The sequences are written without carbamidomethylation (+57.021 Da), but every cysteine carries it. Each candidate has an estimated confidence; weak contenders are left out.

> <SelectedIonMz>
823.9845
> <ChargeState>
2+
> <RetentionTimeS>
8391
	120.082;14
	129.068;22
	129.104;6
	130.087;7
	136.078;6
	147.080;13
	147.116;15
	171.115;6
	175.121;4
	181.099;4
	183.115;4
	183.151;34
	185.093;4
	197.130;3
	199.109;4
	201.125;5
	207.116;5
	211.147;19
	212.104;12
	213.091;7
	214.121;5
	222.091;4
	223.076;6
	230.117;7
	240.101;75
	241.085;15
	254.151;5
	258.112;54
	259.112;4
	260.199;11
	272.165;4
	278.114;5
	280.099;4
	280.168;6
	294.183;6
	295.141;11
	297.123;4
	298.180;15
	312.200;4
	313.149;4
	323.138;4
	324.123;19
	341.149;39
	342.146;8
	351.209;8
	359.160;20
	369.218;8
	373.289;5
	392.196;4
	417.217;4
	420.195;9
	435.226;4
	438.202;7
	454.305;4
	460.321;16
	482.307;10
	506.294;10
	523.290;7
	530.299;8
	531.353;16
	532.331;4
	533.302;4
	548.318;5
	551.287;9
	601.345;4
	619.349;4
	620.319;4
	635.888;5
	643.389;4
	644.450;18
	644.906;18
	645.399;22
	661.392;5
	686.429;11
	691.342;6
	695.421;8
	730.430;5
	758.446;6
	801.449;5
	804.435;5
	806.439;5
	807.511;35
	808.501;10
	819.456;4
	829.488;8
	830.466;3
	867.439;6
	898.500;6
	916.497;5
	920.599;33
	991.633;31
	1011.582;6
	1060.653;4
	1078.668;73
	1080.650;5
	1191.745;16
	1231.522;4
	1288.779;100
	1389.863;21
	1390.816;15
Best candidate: EQTPLSALYLASLIK
Assignment confidence: 0.99
PTMs: none; Calculated monoisotopic mass: 1645.9291 Da; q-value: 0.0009; From protein: Aldehyde dehydrogenase X, mitochondrial (ALDH1B1, P30837); Protein positions: 212-226; Organism: Homo sapiens; Specificity: one end was not made by the enzyme; Order taken from the database: E1-Q2
Fragment matches: y12 at 1288.78, b2-18 at 240.10, y10 at 1078.67, b2 at 258.11, b3-18 at 341.15, y7 at 807.51, int(PL-28) at 183.15, y8 at 920.60, y9 at 991.63, y13 at 1389.86, b3 at 359.16, int(PL) at 211.15, y12^2 at 644.91, y6 at 644.45, y11 at 1191.75, y5 at 531.35, y4 at 460.32, y1 at 147.12, b2-17 at 241.09, int(PLS) at 298.18, y2 at 260.20, y13-18^2 at 686.43, int(PLSAL) at 482.31, b5-18 at 551.29, int(PLSA) at 369.22, y13^2 at 695.42, y1-17 at 130.09, a2 at 230.12, b4-18 at 438.20, int(PLS-18) at 280.17, imm Y at 136.08, y1-18 at 129.10, int(TP-28) at 171.12, y3 at 373.29, y12-18^2 at 635.89, int(LS) at 201.13, int(LSA-18) at 254.15, int(TP-18) at 181.10, int(TP) at 199.11, int(SALY) at 435.23, int(LS-18) at 183.12, int(LSA) at 272.17, y10-18 at 1060.65

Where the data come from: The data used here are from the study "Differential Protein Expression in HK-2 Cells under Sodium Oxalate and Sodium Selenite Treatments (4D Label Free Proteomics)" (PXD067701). Species of origin: Homo sapiens. Recorded for this sample: strain: HK-2; material: cells; treatment: sodium oxalate. Protease used: trypsin. Which instrument and fragmentation? Q Exactive and HCD.